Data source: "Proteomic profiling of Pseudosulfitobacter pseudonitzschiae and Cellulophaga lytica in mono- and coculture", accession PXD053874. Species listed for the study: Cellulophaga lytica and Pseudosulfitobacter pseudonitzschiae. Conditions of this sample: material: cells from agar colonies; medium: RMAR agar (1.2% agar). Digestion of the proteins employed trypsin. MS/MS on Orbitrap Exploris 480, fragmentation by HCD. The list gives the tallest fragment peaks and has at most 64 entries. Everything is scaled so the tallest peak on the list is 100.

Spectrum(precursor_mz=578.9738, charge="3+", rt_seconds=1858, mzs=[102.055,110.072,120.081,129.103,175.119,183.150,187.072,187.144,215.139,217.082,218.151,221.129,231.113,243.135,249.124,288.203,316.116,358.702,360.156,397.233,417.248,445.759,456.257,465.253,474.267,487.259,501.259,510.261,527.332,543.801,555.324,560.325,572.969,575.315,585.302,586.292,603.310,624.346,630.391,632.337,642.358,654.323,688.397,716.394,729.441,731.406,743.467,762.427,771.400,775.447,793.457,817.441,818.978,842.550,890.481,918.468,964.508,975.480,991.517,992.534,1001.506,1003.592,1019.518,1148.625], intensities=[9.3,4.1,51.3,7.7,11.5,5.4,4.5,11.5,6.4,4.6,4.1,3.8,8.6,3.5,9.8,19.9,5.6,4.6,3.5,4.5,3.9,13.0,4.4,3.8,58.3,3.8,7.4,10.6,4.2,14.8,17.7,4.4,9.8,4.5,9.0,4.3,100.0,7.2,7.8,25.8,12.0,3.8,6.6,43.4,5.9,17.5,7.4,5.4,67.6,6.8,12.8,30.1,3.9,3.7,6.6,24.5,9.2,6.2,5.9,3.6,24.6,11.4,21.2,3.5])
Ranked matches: {"IRDAVSEFTIEGELR": "99%"}
Molecular formula: C75H123N21O26 | Intensity explained: 74% | Cleavages seen: 11 of 14 | Taxon: Cellulophaga lytica | Residues whose order the peaks leave open: I1-A4
Fragment assignments:
y1+ 175.119
y2+ 288.203
y3+ 417.248
y4+ 474.267
y5+ 603.310
y6+ 716.394
y6++ 358.702
y7+ 817.441
y8+ 964.508
b4+ 456.257
b5+ 555.324
b6+ 642.358
b7+ 771.400
b8+ 918.468
b9+ 1019.518
b9++ 510.261
y5-H2O+ 585.302
b6-H2O+ 624.346
b9-H2O+ 1001.506
b9-H2O++ 501.259
a5+ 527.332
a9+ 991.517
p-H2O+++ 572.969
internal DA 187.072
internal TI-CO 187.144
internal TI 215.139
internal SE 217.082
internal FT-CO 221.129
internal FT-H2O 231.113
internal IE 243.135
internal FT 249.124
internal EGE 316.116
Imm-E 102.055
Imm-F 120.081